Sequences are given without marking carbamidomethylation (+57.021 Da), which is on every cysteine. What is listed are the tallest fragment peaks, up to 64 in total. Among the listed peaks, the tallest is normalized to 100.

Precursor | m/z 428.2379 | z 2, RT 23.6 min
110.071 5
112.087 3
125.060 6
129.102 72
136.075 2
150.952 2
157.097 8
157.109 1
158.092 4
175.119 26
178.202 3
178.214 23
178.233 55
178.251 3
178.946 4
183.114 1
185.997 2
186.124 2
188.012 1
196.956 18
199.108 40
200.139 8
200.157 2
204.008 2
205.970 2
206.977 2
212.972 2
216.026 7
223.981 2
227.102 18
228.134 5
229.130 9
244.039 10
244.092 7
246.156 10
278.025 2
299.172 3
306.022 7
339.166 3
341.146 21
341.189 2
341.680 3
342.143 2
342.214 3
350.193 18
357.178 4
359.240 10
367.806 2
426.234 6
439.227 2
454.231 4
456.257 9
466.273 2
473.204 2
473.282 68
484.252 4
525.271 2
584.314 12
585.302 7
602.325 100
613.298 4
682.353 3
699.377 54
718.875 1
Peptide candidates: {"GVPENIAR": "almost certain, 99%"}
PTMs: none; Cleavages seen: 6 of 7; From protein: Large ribosomal subunit protein uL16c (rpl16, P56793); Location: 108-115; Taxon: Arabidopsis thaliana; Precursor neutral mass: 854.461 Da; Order not fixed by the main ion series: G1-V2
Peaks accounted for: 112.087 [imm(R-NH3)], 129.102 [a2], 157.097 [b2], 157.109 [y1-H2O], 158.092 [y1-NH3], 175.119 [y1], 199.108 [internal-PE-CO], 200.139 [internal-NI-CO], 227.102 [internal-PE], 228.134 [internal-NI], 229.130 [y2-NH3], 244.092 [internal-EN], 246.156 [y2], 299.172 [internal-NIA], 339.166 [internal-ENI-H2O], 341.146 [internal-PEN], 341.189 [y6-H2O 2+], 341.680 [y6-NH3 2+], 342.214 [y3-NH3], 350.193 [y6 2+], 357.178 [internal-ENI], 359.240 [y3], 454.231 [internal-PENI], 456.257 [y4-NH3], 473.282 [y4], 584.314 [y5-H2O], 585.302 [y5-NH3], 602.325 [y5], 682.353 [y6-NH3], 699.377 [y6]

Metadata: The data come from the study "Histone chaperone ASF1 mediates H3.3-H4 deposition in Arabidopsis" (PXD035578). Taxon: Arabidopsis thaliana. Conditions of this sample: strain: Col-0; method: IP-MS, 140 min gradient, Orbitrap. The protease used was trypsin. These are HCD spectra.